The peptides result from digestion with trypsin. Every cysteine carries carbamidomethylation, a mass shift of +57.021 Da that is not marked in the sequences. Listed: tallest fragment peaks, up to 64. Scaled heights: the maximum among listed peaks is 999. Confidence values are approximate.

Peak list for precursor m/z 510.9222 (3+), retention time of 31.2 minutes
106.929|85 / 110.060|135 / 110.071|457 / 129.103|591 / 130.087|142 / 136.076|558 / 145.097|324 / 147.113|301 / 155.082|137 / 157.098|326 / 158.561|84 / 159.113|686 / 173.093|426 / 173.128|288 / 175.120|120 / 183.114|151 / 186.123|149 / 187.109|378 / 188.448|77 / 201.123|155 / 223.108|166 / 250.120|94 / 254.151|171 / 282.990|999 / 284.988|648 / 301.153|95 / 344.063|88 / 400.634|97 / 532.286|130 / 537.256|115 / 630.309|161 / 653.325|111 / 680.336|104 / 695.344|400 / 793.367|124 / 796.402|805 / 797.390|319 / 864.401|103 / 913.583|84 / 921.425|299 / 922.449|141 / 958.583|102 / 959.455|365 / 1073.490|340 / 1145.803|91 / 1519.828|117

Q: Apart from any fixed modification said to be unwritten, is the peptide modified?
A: None.

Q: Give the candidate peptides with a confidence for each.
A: ATVSVNYTYDNKR
Confidence: almost certain

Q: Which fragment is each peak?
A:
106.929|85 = ? / 110.060|135 = ? / 110.071|457 = ? / 129.103|591 = ? / 130.087|142 = ? / 136.076|558 = immonium Y / 145.097|324 = a2 / 147.113|301 = ? / 155.082|137 = b2-H2O / 157.098|326 = ? / 158.561|84 = ? / 159.113|686 = ? / 173.093|426 = b2 / 173.128|288 = ? / 175.120|120 = y1 / 183.114|151 = ? / 186.123|149 = ? / 187.109|378 = ? / 188.448|77 = ? / 201.123|155 = ? / 223.108|166 = ? / 250.120|94 = ? / 254.151|171 = b3-H2O / 282.990|999 = ? / 284.988|648 = ? / 301.153|95 = int SVN / 344.063|88 = ? / 400.634|97 = ? / 532.286|130 = y4 / 537.256|115 = y8^2 / 630.309|161 = y10^2 / 653.325|111 = ? / 680.336|104 = ? / 695.344|400 = y5 / 793.367|124 = ? / 796.402|805 = y6 / 797.390|319 = ? / 864.401|103 = ? / 913.583|84 = ? / 921.425|299 = ? / 922.449|141 = ? / 958.583|102 = ? / 959.455|365 = y7 / 1073.490|340 = y8 / 1145.803|91 = ? / 1519.828|117 = ?

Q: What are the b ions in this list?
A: b2.

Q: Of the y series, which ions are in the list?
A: y1, y4, y5, y6, y7, y8 and y10.